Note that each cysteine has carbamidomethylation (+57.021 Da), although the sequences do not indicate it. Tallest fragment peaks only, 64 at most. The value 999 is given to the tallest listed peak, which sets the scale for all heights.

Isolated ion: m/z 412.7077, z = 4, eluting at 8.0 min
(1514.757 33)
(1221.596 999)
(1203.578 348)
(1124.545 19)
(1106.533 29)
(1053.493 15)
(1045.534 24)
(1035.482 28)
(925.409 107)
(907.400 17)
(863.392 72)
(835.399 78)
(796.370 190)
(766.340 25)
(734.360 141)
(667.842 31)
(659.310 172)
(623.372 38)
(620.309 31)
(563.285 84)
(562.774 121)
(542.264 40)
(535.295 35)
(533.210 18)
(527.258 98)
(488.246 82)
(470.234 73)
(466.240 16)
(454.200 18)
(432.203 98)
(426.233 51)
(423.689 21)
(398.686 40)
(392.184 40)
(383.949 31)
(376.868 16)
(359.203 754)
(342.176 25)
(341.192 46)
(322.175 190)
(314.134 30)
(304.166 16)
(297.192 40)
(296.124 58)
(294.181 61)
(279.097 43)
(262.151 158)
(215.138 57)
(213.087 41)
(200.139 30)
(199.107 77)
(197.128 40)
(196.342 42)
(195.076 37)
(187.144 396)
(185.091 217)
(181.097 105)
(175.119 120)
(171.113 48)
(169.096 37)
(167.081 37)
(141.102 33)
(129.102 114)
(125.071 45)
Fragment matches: [(175.119, "y1 +R"), (262.151, "y2 +S"), (359.203, "y3 +P"), (488.246, "y4 +E"), (659.310, "y6 +GN"), (796.370, "y7 +H"), (398.686, "y7++"), (925.409, "y8 +E"), (527.258, "y9++ +K"), (1124.545, "y10 +A"), (562.774, "y10++"), (1221.596, "y11 +P"), (667.842, "y12++ +L"), (383.949, "y14++++ +PT"), (213.087, "b2 +DP"), (314.134, "b3 +T"), (341.192, "y3-H2O"), (342.176, "y3-NH3"), (470.234, "y4-H2O"), (907.400, "y8-H2O"), (454.200, "y8-H2O++"), (1106.533, "y10-H2O"), (1203.578, "y11-H2O"), (1514.757, "y14-H2O"), (195.076, "b2-H2O"), (296.124, "b3-H2O"), (185.091, "a2"), (141.102, "PA-CO internal"), (169.096, "PA internal"), (171.113, "PT-CO internal"), (181.097, "PT-H2O internal"), (187.144, "TL-CO internal"), (197.128, "TL-H2O internal"), (199.107, "PT internal"), (200.139, "AK internal"), (215.138, "TL internal"), (297.192, "PAK internal"), (426.233, "PAKE internal"), (466.240, "AKEH internal")]
Proposed sequence: DPTLPAKEHGNEPSR 0.99
Modifications: none | Molecular formula: C69H110N22O25 | Calculated monoisotopic mass: 1646.8012 Da | Bond coverage: 13 of 14 | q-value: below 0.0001 | From protein: Uncharacterized protein (SMACR_05766, A0A8S8ZQQ4) | Measured neutral mass: 1646.802 Da

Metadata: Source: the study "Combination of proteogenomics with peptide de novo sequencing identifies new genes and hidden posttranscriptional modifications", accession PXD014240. This one is from Sordaria macrospora. The sample: strain: R19027 (wild type); genotype: wild type; genome: PRJNA391581; material: mycelium; time: 7 days; medium: BMM liquid medium; method: trypsin digestion, pH 8. Proteins were proteolysed with trypsin.